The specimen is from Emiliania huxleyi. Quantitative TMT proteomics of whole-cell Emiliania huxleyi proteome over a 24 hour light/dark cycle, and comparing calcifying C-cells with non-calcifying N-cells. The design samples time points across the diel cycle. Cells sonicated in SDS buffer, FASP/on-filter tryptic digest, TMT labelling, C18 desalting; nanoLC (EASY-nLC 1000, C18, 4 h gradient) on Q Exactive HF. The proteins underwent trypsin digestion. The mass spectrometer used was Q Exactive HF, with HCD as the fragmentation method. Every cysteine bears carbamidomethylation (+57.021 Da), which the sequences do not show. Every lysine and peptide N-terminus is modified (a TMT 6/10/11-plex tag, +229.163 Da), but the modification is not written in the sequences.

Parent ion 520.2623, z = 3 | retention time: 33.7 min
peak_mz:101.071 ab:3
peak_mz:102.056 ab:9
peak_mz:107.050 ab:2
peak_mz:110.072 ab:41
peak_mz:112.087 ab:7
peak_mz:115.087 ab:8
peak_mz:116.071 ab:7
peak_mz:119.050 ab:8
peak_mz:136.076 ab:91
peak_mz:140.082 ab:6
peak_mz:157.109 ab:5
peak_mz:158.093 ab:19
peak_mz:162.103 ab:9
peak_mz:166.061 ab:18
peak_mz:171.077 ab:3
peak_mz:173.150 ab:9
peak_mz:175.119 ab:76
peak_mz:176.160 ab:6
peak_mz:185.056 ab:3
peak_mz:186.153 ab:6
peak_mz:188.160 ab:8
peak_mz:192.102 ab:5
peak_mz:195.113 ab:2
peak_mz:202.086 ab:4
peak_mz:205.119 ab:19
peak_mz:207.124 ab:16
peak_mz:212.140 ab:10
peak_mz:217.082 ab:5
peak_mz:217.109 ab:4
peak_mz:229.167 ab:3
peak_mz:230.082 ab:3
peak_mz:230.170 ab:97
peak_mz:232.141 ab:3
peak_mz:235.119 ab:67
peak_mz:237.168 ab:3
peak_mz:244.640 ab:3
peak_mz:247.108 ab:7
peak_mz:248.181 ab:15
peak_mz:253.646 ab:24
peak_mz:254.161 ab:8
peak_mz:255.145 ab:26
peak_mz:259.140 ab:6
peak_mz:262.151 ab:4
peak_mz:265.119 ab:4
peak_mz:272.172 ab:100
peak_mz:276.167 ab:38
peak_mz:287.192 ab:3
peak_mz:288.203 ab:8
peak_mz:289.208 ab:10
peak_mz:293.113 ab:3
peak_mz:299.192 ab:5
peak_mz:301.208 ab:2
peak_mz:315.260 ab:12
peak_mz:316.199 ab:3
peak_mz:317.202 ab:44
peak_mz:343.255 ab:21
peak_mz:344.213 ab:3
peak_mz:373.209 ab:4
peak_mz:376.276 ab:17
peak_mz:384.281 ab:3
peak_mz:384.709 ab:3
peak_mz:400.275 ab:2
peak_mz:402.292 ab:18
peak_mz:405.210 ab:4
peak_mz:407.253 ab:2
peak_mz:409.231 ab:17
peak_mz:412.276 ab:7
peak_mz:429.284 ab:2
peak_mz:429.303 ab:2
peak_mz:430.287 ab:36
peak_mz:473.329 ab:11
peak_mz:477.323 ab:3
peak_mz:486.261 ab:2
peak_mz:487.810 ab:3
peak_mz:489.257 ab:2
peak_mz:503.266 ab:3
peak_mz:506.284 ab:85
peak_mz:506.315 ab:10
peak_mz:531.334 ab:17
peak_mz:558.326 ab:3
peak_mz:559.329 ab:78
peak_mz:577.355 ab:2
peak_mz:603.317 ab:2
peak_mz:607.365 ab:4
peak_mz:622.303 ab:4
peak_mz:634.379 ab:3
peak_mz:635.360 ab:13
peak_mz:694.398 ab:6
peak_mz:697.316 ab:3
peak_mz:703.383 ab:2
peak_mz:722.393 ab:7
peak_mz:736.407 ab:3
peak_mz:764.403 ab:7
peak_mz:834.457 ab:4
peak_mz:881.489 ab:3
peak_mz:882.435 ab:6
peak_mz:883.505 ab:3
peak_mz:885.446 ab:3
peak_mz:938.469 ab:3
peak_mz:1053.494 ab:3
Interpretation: SIEYTDDPHPR (99%)
Mods: only the fixed ones; Calculated monoisotopic mass: 1557.7626 Da; Precursor mass error: +1.6 ppm; Intensity explained: 71%; Bond coverage: 9 of 10; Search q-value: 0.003; Taxon: Emiliania huxleyi; Peptide ends: one end was not made by the enzyme; Order not shown by the fragments: T5-D6
Explained peaks: immonium E (102.06), immonium H (110.07), immonium R-17 (112.09), immonium Y (136.08), y1-18 (157.11), y1-17 (158.09), y1 (175.12), y3^2 (205.12), internal PH-28 (207.12), internal TD (217.08), intact tag (230.17), internal PH (235.12), internal YT-18 (247.11), y4^2 (253.65), y2-18 (254.16), y2-17 (255.15), internal YT (265.12), y2 (272.17), a1 (289.21), internal EY (293.11), b1 (317.20), a2 (402.29), y3 (409.23), b2-18 (412.28), b2 (430.29), y4-17 (489.26), y4 (506.28), a3 (531.33), b3 (559.33), a4 (694.40), b4 (722.39), b6 (938.47), b7 (1053.49)